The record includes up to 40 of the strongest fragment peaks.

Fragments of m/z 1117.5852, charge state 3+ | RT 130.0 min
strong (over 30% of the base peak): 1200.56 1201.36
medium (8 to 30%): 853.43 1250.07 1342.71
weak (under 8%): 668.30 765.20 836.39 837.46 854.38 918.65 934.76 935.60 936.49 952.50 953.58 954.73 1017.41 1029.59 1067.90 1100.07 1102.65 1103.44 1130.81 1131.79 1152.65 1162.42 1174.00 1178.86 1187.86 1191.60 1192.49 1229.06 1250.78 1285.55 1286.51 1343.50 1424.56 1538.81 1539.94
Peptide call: [Carbamidomethyl]-AFDNYNAVPPATGIVHQVNLEYLASVVHVR, probability 0.25 / AFD[Carbamidomethyl]NYNAVPPATGIVHQVNLEYLASVVHVR, probability 0.05
Precursor neutral mass: 3349.734 Da
Peak identities under the best match:
- 668.30: b_5
- 765.20: b_6-NH3
- 836.39: b_7-NH3
- 837.46: b_7-NH3 13C
- 853.43: b_7
- 854.38: b_7 13C
- 952.50: b_8
- 953.58: b_8 13C
- 1067.90: y_19++
- 1103.44: y_20++
- 1200.56: y_22++
- 1250.07: y_23++
- 1342.71: y_25++

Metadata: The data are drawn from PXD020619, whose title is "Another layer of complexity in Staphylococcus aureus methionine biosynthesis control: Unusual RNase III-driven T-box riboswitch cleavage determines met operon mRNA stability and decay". The specimen is from Staphylococcus aureus subsp. aureus str. Newman. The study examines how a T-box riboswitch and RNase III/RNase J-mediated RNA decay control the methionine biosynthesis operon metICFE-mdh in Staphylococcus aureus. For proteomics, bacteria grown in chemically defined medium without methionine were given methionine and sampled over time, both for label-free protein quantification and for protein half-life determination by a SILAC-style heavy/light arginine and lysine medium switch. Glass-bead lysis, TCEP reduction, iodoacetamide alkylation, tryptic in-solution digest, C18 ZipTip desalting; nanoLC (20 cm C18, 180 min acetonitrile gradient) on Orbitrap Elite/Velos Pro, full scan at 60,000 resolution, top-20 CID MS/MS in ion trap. The sample: strain: Newman; material: cells; medium: chemically defined medium without methionine; treatment: methionine addition after methionine deprivation; dose: 10 mM methionine; time: 240 min after methionine addition; method: Orbitrap Elite, label-free. Protease used: trypsin. Precursor fragmentation: CID. Fragment tolerance: 0.5 m/z.